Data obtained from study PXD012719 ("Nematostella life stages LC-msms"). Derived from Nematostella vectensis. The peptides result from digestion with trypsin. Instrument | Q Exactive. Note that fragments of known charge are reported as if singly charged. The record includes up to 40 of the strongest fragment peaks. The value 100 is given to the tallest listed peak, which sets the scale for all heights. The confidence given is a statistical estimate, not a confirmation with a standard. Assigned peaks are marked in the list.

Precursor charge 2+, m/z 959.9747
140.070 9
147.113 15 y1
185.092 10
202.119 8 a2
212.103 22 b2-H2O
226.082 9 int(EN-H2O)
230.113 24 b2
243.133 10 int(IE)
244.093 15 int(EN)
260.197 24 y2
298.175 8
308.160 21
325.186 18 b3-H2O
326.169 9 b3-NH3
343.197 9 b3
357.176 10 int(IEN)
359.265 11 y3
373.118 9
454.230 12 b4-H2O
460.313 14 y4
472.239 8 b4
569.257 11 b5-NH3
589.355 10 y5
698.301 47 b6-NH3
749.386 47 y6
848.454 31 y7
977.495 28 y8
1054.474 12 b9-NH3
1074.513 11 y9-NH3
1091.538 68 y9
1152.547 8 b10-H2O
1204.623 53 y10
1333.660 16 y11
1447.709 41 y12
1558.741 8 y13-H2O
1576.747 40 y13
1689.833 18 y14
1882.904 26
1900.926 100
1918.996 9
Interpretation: QTIENELNEVC[Carbamidomethyl]ETVLK, 99%
Modified residues: carbamidomethylation on C11
Chemical formula: C80H135N21O31S
Theoretical neutral mass: 1917.9354 Da
Mass error: -0.3 ppm
Matched intensity: 78%
Bonds covered: 14 of 15
Protein: 14-3-3 domain-containing protein (NEMVEDRAFT_v1g184113, A7S0E0)
Stretches of unproven order: Q1-T2